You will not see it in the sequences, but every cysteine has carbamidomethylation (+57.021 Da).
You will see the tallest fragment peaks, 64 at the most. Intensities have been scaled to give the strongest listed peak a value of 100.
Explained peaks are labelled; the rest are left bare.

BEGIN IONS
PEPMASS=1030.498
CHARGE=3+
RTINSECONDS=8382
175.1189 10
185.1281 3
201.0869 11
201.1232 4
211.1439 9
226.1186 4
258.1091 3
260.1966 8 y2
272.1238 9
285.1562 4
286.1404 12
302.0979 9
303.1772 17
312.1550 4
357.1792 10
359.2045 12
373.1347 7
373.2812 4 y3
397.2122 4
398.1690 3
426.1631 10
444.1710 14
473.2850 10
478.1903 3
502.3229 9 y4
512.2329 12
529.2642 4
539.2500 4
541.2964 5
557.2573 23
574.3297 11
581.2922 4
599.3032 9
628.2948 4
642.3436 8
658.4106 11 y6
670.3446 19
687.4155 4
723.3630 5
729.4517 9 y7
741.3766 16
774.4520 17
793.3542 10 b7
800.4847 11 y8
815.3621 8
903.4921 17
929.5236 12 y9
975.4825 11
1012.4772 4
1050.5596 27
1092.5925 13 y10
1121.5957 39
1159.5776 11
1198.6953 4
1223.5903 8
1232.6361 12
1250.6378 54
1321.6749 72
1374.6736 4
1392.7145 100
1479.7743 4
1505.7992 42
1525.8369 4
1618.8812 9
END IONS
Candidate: LGYDCAIESGAGAAAGFSDALYEAAGVEIIK
P(correct): 0.90
Not ruled out: none
Modified residues: only the fixed ones | Share of listed intensity explained: 10% | Cleavages seen: 9 of 30 | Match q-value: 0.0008 | Organism: Ruegeria pomeroyi | Observed mass: 3088.472 Da

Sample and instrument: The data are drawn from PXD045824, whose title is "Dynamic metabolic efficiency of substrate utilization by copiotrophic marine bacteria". The study covers Alteromonas macleodii and Ruegeria pomeroyi DSS-3. Sample conditions: strain: DSS-3; material: cells; medium: acetate. The peptides result from digestion with trypsin. These spectra were measured on Orbitrap Fusion.